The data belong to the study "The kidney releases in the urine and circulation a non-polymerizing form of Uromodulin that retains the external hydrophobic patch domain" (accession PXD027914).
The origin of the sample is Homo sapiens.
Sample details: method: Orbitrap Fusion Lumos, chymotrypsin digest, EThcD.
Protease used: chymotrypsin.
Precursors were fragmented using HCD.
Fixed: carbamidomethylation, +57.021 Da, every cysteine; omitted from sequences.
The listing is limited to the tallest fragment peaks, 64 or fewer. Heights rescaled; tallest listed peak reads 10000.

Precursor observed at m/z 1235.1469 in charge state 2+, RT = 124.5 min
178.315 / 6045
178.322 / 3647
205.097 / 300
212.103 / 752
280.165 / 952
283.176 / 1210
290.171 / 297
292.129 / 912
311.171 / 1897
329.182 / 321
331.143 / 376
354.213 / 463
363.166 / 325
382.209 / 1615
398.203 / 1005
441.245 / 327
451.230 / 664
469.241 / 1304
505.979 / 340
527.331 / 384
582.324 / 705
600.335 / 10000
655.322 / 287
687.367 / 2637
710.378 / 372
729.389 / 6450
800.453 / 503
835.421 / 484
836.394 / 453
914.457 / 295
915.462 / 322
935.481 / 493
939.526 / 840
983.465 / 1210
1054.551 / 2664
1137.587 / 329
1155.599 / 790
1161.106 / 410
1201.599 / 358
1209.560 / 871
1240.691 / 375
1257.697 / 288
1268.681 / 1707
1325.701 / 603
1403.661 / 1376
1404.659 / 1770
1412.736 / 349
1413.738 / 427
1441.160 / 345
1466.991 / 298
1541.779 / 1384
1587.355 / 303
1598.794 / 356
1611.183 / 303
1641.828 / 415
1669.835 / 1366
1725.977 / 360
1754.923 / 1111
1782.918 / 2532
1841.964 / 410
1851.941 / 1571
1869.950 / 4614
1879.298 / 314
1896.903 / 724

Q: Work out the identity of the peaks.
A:
| m/z | ion |
|---|---|
| 212.103 | PGG internal |
| 290.171 | y3+ |
| 311.171 | PGGV internal |
| 329.182 | GALS internal |
| 382.209 | PGGVA internal |
| 469.241 | PGGVAS internal |
| 527.331 | b5+ |
| 582.324 | y7-H2O+ |
| 600.335 | y7+ |
| 687.367 | y8+ |
| 729.389 | b7+ |
| 800.453 | y9+ |
| 835.421 | b17++ |
| 935.481 | b19++ |
| 939.526 | b9+ |
| 1054.551 | b10+ |
| 1137.587 | b11-H2O+ |
| 1155.599 | b11+ |
| 1201.599 | y14+ |
| 1240.691 | a12+ |
| 1268.681 | b12+ |
| 1325.701 | b13+ |
| 1412.736 | b14+ |
| 1413.738 | b14+ M+1 |
| 1541.779 | b15+ |
| 1598.794 | b16+ |
| 1669.835 | b17+ |
| 1754.923 | a18+ |
| 1782.918 | b18+ |
| 1841.964 | a19+ |
| 1851.941 | b19-H2O+ |
| 1869.950 | b19+ |

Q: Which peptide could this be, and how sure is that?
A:
1) VRVTASDPLDTLGSEGALSPGGVASL	99%

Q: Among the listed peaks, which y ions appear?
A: y3, y7, y8, y9 and y14.

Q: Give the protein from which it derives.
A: Complement C4-A (C4A, P0C0L4), residues 978 to 1003 (shared; other genes: 1).